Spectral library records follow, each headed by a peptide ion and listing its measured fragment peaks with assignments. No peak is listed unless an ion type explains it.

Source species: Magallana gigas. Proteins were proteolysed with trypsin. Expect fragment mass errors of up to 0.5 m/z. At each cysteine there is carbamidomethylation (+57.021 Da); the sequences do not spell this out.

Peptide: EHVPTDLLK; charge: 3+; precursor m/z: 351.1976
```
{489.5, 10} = y4 M+1;
{488.3, 52} = y4;
{373.4, 25} = y3;
{345.3, 81} = precursor-H2O 3+;
{282.6, 18} = b5 2+;
{243.3, 100} = y2-NH3
```
ID confidence: 0.95